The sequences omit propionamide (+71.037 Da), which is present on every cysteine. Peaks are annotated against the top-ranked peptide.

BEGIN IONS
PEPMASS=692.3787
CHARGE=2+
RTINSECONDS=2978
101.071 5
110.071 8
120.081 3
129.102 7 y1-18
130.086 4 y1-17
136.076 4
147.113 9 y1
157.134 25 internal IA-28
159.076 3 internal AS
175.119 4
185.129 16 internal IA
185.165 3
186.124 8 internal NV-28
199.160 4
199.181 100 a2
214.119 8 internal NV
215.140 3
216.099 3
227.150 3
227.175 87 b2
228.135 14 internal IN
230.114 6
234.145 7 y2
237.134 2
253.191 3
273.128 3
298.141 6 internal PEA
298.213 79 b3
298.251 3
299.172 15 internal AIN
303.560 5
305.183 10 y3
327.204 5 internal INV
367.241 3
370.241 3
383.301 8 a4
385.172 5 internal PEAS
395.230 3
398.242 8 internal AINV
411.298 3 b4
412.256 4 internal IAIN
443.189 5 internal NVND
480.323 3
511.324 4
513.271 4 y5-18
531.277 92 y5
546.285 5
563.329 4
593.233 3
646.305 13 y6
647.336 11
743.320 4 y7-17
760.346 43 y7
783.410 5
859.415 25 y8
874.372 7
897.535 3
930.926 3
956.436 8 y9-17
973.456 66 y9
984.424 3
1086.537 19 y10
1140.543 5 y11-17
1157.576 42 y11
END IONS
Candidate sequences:
1. LIAINVNDPEASK | 99%
Mods: none; Theoretical neutral mass: 1382.7405 Da; Matched intensity: 86%; Backbone bonds with an ion: 10 of 12; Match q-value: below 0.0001; Source protein: inorganic diphosphatase (PPA2, A0A3Q1LXA8); Protein's organism: Bos taurus; Stretches of unproven order: P9-E10

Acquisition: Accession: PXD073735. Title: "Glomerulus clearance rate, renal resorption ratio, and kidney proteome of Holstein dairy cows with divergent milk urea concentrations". The specimen is from Bos taurus. The sample: strain: German Holstein; material: kidney cortex and medulla; medium: total mixed ration, 15% crude protein. The digestion used trypsin. Instrument | Q Exactive HF.